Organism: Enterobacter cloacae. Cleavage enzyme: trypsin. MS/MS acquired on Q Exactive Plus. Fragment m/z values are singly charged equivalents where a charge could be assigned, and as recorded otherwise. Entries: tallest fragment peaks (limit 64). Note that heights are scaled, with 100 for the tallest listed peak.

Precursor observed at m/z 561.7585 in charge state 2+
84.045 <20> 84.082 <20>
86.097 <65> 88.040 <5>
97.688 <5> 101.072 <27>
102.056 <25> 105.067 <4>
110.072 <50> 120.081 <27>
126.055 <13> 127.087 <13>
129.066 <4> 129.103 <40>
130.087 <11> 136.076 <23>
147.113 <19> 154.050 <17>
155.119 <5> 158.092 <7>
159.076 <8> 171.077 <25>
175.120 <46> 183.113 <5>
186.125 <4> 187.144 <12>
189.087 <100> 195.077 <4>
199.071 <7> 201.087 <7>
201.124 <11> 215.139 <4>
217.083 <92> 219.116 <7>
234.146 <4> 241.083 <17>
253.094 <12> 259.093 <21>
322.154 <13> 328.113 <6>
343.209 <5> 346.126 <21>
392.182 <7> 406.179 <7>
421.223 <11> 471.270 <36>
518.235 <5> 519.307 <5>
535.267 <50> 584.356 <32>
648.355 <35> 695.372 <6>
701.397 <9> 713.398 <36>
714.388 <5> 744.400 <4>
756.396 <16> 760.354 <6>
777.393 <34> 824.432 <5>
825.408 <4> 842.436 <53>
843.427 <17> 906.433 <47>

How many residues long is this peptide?
Its length is 9 residues.

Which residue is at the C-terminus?
R, arginine.

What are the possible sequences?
{"SEEELNVM(ox)R": 0.99}

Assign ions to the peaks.
84.045 = imm(E-H2O) | 86.097 = imm(L/I) | 102.056 = imm(E) | 158.092 = y1-NH3 | 175.120 = y1 | 189.087 = a2 | 199.071 = b2-H2O | 217.083 = b2 | 241.083 = EE-H2O internal | 259.093 = EE internal | 322.154 = y2 | 328.113 = b3-H2O | 346.126 = b3 | 421.223 = y3 | 471.270 = y4-CH4SO | 535.267 = y4 | 584.356 = y5-CH4SO | 648.355 = y5 | 713.398 = y6-CH4SO | 777.393 = y6 | 842.436 = y7-CH4SO | 906.433 = y7

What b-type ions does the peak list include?
b2 and b3.

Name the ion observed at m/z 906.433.
m/z 906.433 = y7; the last 7 residues (EELNVMR), charge 1+.

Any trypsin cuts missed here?
None.